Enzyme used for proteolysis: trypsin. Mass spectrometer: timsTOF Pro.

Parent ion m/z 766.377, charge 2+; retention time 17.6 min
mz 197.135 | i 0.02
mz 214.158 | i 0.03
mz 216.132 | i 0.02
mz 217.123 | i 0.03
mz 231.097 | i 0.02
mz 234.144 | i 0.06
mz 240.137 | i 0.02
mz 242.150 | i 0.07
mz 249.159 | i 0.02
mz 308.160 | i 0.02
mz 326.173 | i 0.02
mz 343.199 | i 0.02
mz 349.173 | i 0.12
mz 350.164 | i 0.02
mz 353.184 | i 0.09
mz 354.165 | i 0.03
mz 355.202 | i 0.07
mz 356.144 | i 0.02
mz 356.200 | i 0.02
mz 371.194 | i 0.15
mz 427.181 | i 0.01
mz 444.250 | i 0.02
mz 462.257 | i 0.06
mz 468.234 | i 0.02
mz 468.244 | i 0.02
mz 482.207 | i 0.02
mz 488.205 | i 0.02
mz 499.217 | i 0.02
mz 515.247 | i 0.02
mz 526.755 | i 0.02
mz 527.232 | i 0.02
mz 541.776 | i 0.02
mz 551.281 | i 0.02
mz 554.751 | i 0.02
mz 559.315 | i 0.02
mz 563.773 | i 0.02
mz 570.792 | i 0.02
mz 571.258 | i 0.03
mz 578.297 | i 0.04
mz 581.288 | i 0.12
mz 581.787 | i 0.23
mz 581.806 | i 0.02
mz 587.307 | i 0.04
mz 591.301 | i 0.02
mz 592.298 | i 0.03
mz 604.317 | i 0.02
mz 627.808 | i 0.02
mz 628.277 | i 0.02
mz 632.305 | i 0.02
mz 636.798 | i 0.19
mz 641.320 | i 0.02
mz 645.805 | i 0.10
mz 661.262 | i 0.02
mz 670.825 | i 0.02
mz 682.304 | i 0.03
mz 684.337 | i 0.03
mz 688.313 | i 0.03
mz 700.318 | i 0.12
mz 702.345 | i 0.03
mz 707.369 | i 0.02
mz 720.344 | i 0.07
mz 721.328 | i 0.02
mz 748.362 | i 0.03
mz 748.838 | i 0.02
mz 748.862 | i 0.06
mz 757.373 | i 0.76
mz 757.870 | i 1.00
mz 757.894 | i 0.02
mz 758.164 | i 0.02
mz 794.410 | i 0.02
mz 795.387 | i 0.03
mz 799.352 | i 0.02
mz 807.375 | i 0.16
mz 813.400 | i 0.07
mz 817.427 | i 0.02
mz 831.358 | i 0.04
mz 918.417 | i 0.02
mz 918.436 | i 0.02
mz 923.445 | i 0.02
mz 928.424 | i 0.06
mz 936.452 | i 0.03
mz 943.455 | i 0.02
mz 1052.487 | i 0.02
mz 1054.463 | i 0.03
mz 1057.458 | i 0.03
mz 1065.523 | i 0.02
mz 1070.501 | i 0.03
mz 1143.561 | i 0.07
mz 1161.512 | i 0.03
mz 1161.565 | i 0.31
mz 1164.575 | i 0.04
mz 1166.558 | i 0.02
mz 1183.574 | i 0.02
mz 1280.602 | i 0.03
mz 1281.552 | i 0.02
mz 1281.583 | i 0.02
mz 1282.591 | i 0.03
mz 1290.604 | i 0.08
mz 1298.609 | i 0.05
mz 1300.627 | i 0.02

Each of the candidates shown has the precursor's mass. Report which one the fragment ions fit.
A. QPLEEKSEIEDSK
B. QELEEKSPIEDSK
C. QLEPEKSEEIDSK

Answer: C

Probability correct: 0.99
Peak labels: 214.158 -> a_2, 216.132 -> y_2-H2O, 234.144 -> y_2, 242.150 -> b_2, 343.199 -> a_3, 349.173 -> y_3, 353.184 -> b_3-H2O, 354.165 -> b_3-NH3, 356.144 -> internal-EPE, 371.194 -> b_3, 444.250 -> y_4-H2O, 462.257 -> y_4, 468.234 -> y_8^2, 468.244 -> b_4, 526.755 -> b_9-H2O^2, 527.232 -> b_9-NH3^2, 581.288 -> y_10^2, 591.301 -> y_5, 592.298 -> b_10^2, 636.798 -> y_11-H2O^2, 645.805 -> y_11^2, 700.318 -> internal-PEKSEE, 702.345 -> y_12^2, 707.369 -> b_6-H2O, 720.344 -> y_6, 757.373 -> prec-H2O^2, 757.870 -> prec-NH3^2, 794.410 -> b_7-H2O, 795.387 -> b_7-NH3, 807.375 -> y_7, 918.436 -> y_8-NH3, 923.445 -> b_8-H2O, 1052.487 -> b_9-H2O, 1070.501 -> b_9, 1143.561 -> y_10-H2O, 1161.565 -> y_10, 1166.558 -> b_10-NH3, 1183.574 -> b_10, 1280.602 -> b_11-H2O, 1281.583 -> b_11-NH3, 1290.604 -> y_11, 1298.609 -> b_11